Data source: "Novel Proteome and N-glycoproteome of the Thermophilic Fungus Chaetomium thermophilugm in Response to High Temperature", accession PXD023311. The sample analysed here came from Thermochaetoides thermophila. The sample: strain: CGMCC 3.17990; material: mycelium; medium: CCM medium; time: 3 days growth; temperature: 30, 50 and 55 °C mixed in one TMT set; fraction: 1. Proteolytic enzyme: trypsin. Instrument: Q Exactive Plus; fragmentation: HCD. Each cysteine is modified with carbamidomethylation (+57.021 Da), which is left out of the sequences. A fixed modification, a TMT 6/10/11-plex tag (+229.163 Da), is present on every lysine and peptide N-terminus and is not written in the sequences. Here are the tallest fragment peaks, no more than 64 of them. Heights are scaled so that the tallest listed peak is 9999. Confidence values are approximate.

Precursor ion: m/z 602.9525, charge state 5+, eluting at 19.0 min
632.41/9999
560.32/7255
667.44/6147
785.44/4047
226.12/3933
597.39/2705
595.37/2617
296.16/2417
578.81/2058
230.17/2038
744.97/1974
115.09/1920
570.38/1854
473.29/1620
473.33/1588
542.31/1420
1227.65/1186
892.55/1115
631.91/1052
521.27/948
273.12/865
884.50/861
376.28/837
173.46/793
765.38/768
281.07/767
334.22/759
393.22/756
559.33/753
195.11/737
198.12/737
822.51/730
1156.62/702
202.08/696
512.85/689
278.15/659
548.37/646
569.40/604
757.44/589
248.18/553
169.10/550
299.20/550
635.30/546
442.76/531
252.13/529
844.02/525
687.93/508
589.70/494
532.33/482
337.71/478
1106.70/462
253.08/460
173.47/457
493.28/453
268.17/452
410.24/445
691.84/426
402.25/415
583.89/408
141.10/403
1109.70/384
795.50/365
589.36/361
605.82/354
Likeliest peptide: ATASPQVSNAAPPTPQPAAKPPPK
Conf.: very strong
Other contenders: none found
Modified residues: only the fixed ones
Chemical formula: C127[13C]12H227N32[15N]3O38
Precursor mass error: +1.4 ppm
Bonds covered: 18 of 23
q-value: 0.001
Protein: LisH domain-containing protein (CTHT_0047260, G0S9V0)
Species: Chaetomium thermophilum
Neutral mass: 3009.726 Da
Residues whose order the peaks leave open: A1-T2, P5-Q6, S8-A10, P15-Q16
Assigned peaks:
* 141.10 = int AP-28
* 169.10 = int AP
* 195.11 = int PP
* 198.12 = int PQ-28
* 202.08 = int SN
* 226.12 = int PQ
* 230.17 = intact tag
* 273.12 = int SNA
* 278.15 = int PPT-18
* 296.16 = int PPT
* 334.22 = y4^2
* 376.28 = y1
* 402.25 = b2
* 473.29 = b3
* 473.33 = y2
* 512.85 = y5^2
* 521.27 = int PPTPQ
* 532.33 = a4
* 542.31 = b4-18
* 548.37 = y6^2
* 560.32 = b4
* 570.38 = y3
* 583.89 = y7^2
* 595.37 = y13^3
* 597.39 = int PAAK
* 632.41 = y8^2
* 667.44 = y4
* 687.93 = y9-17^2
* 744.97 = y10^2
* 757.44 = a6
* 785.44 = b6
* 795.50 = y11^2
* 822.51 = int PQPAAK
* 844.02 = y12^2
* 884.50 = b7
* 892.55 = y13^2
* 1156.62 = b10
* 1227.65 = b11